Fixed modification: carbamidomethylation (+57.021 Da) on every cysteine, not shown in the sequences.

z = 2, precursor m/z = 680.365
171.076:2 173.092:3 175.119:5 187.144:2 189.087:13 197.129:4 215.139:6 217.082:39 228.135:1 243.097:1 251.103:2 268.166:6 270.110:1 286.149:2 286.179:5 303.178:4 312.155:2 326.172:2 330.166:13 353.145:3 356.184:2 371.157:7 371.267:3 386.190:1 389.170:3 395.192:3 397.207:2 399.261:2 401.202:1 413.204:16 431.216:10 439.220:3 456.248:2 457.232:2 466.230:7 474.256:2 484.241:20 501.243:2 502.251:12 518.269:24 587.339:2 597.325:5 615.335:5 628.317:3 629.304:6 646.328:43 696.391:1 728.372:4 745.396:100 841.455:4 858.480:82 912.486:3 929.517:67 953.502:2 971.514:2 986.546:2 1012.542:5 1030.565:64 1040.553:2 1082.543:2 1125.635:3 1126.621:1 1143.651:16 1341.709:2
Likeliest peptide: SELTAIVQSQQR
Confidence: confident, 99%
Molecular formula: C56H98N18O21; Intensity explained: 90%; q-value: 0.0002
Assigned peaks: 173.092 internal TA | 175.119 y1 | 187.144 internal LT-CO | 189.087 a2 | 197.129 internal LT-H2O | 215.139 internal LT | 217.082 b2 | 228.135 internal VQ | 268.166 internal LTA-H2O | 286.149 y2-NH3 | 286.179 internal LTA | 303.178 y2 | 312.155 b3-H2O | 330.166 b3 | 399.261 internal LTAI | 413.204 b4-H2O | 431.216 b4 | 474.256 a5 | 484.241 b5-H2O | 501.243 y4-NH3 | 502.251 b5 | 518.269 y4 | 587.339 a6 | 597.325 b6-H2O | 615.335 b6 | 628.317 y5-H2O | 629.304 y5-NH3 | 646.328 y5 | 696.391 b7-H2O | 728.372 y6-NH3 | 745.396 y6 | 841.455 y7-NH3 | 858.480 y7 | 912.486 y8-NH3 | 929.517 y8 | 1030.565 y9 | 1125.635 y10-H2O | 1126.621 y10-NH3 | 1143.651 y10

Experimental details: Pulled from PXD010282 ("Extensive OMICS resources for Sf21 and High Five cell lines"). Species in the dataset: Spodoptera frugiperda and Trichoplusia ni. The sample: strain: High Five; material: cells; extract: tryptic peptides, high pH reversed-phase prefractionated; method: MaxQuant Andromeda peak list, HCD FTMS. Cleavage enzyme: trypsin. Fragment peaks have been charge-reduced to 1+ wherever their charge could be determined.